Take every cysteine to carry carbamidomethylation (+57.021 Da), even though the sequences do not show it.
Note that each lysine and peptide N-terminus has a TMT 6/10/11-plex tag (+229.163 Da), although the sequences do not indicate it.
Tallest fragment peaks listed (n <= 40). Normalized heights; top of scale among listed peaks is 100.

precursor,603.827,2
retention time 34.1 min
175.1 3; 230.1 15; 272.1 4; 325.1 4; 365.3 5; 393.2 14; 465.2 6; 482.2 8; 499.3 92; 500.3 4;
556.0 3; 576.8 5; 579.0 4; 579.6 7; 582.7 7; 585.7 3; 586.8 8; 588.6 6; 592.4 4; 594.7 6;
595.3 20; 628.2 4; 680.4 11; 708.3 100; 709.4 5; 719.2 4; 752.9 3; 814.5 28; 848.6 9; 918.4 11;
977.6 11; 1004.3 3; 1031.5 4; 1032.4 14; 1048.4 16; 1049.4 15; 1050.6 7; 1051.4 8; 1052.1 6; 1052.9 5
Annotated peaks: 175.1 y1, 272.1 y2-NH3, 365.3 a1, 393.2 b1, 482.2 y4-NH3, 499.3 y4, 500.3 y4 isotope, 628.2 y5, 680.4 a3, 708.3 b3, 709.4 b3 isotope, 814.5 y6, 918.4 b5, 1032.4 b6
Hits:
  YWEPLNR (prob. 99%)
Modifications: only the fixed ones
Molecular formula: C54[13C]4H84N13[15N]O14
Monoisotopic mass: 1205.6396 Da
Backbone bonds with an ion: 5 of 6
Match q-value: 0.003
Residues whose order the peaks leave open: P4-L5

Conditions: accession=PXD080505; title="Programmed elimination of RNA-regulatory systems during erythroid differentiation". Species listed for the study: Homo sapiens and Mus musculus. Experimental condition: material: sorted blood reticulocytes; method: TMT multiplexed, SPS-MS3 with FAIMS; fraction: BPRP fraction 08. Proteins were cut into peptides with trypsin. Fragment ions were generated by CID. Fragments were measured at unit resolution, so match them within 0.5 m/z.